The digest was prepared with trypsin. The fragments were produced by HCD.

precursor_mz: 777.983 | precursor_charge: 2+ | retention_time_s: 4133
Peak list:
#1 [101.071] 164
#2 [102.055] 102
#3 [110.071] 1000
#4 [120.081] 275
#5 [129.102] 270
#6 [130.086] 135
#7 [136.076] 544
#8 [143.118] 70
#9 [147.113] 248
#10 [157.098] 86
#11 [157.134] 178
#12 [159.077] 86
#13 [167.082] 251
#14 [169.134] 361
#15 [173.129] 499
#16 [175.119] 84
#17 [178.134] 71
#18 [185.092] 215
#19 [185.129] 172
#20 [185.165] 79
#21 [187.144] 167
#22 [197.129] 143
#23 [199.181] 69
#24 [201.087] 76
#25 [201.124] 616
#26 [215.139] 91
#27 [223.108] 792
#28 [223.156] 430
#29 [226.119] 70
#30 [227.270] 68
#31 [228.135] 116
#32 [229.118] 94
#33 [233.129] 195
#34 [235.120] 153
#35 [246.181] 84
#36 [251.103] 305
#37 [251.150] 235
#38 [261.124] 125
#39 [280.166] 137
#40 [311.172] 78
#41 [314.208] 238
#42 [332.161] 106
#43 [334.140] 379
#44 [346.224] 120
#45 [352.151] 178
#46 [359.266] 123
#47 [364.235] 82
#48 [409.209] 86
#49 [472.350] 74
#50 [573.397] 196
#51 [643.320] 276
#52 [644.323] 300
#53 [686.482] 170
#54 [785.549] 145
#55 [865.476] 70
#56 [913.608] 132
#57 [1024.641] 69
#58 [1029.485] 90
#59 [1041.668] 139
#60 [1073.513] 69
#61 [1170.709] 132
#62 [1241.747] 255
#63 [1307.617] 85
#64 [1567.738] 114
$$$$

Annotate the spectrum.
201.124 b2; 173.129 a2; 129.102 y1-H2O; 1241.747 y11; 147.113 y1; 314.208 b3; 573.397 y5; 686.482 y6; 101.071 imm Q; 785.549 y7; 1041.668 y9; 130.086 y1-NH3; 913.608 y8; 1170.709 y10; 359.266 y3; 102.055 imm E; 246.181 y2; 472.350 y4; 1024.641 y9-NH3

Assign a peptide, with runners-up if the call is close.
- SLIAEQQVITILVK: 90%

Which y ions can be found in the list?
y1, y2, y3, y4, y5, y6, y7, y8, y9, y10 and y11.

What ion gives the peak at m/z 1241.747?
At m/z 1241.747: y11, corresponding to the last 11 residues (AEQQVITILVK), charge 1+.